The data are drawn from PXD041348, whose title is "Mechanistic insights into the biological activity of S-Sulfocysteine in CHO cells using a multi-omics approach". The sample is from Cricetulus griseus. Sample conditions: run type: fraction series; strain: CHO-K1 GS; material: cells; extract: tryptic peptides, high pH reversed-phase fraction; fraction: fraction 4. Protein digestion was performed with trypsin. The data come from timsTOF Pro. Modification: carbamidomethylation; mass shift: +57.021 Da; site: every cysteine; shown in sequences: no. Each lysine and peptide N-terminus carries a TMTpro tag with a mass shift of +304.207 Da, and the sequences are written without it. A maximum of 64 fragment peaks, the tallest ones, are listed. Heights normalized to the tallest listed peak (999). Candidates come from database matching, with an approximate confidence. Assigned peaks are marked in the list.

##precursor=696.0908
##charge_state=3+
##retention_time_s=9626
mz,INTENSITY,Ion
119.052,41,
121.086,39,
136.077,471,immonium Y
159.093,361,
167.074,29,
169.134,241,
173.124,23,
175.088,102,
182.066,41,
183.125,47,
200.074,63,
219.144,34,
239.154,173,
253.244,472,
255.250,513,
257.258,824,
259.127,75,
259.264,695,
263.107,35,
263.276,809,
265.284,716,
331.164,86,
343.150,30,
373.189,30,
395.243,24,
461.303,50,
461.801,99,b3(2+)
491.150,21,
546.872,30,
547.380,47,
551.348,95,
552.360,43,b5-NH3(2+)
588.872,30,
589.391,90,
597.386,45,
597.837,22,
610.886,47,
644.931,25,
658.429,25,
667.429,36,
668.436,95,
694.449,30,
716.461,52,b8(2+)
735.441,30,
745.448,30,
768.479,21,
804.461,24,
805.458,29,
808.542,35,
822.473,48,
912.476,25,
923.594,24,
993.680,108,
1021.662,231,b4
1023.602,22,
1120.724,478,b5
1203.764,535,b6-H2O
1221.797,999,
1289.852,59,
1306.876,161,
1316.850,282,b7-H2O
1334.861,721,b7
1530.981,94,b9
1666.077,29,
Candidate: KANVVTLPVYLNF
Probability correct: 99%
Formula: C87[13C]14H162N18[15N]4O24
Calculated monoisotopic mass: 2085.2483 Da
Precursor error: +1.1 ppm
Explained intensity: 28%
Backbone bonds with an ion: 6 of 12
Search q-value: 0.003
Precursor neutral mass: 2085.251 Da
Specificity: one end was not made by the enzyme
Order not fixed by the main ion series: K1-N3, T6-L7, Y10-F13